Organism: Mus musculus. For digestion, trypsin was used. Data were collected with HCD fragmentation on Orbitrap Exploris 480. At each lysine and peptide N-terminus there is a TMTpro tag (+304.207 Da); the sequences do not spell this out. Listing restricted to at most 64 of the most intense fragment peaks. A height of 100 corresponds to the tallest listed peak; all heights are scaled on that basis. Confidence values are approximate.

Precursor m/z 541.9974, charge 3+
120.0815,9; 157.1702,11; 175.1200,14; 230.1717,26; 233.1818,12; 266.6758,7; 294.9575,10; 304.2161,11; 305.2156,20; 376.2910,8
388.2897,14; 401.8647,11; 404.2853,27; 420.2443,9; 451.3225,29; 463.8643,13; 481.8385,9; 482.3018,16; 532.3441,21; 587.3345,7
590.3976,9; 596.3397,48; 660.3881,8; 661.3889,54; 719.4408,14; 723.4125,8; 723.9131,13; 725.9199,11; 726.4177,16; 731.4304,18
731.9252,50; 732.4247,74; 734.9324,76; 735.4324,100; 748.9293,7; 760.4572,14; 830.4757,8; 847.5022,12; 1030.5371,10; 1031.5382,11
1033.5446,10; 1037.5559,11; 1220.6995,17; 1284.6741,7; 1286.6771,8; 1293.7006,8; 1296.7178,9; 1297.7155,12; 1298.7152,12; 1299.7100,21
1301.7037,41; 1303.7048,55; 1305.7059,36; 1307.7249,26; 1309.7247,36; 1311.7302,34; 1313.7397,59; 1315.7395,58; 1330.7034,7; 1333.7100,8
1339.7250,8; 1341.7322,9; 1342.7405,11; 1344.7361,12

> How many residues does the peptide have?
The peptide is 8 residues long.

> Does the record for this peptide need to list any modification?
No modifications to list.

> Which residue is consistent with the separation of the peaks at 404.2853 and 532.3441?
The residue mass of glutamine (Q) is 128.0586, which matches the gap of 128.0588.

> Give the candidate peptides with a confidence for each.
VQEVQERK
Assignment confidence: 0.99
Runners-up: none

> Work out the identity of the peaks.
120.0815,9 [?]; 157.1702,11 [?]; 175.1200,14 [?]; 230.1717,26 [?]; 233.1818,12 [?]; 266.6758,7 [?]; 294.9575,10 [?]; 304.2161,11 [y2 2+]; 305.2156,20 [intact tag]; 376.2910,8 [a1]
388.2897,14 [?]; 401.8647,11 [?]; 404.2853,27 [b1]; 420.2443,9 [?]; 451.3225,29 [y1]; 463.8643,13 [?]; 481.8385,9 [?]; 482.3018,16 [y5 2+]; 532.3441,21 [b2]; 587.3345,7 [b7 2+]
590.3976,9 [y2-NH3]; 596.3397,48 [?]; 660.3881,8 [?]; 661.3889,54 [b3]; 719.4408,14 [y3-NH3]; 723.4125,8 [?]; 723.9131,13 [?]; 725.9199,11 [?]; 726.4177,16 [?]; 731.4304,18 [?]
731.9252,50 [?]; 732.4247,74 [?]; 734.9324,76 [?]; 735.4324,100 [?]; 748.9293,7 [?]; 760.4572,14 [b4]; 830.4757,8 [?]; 847.5022,12 [y4-NH3]; 1030.5371,10 [?]; 1031.5382,11 [?]
1033.5446,10 [?]; 1037.5559,11 [?]; 1220.6995,17 [y7]; 1284.6741,7 [?]; 1286.6771,8 [?]; 1293.7006,8 [?]; 1296.7178,9 [?]; 1297.7155,12 [?]; 1298.7152,12 [?]; 1299.7100,21 [?]
1301.7037,41 [?]; 1303.7048,55 [?]; 1305.7059,36 [?]; 1307.7249,26 [?]; 1309.7247,36 [?]; 1311.7302,34 [?]; 1313.7397,59 [?]; 1315.7395,58 [?]; 1330.7034,7 [?]; 1333.7100,8 [?]
1339.7250,8 [?]; 1341.7322,9 [?]; 1342.7405,11 [?]; 1344.7361,12 [?]

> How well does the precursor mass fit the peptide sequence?
The calculated value is m/z 541.9940, and the resulting error is +6.3 ppm.

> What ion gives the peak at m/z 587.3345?
The ion at m/z 587.3345 is b7 2+, corresponding to the first 7 residues (VQEVQER), charge 2+.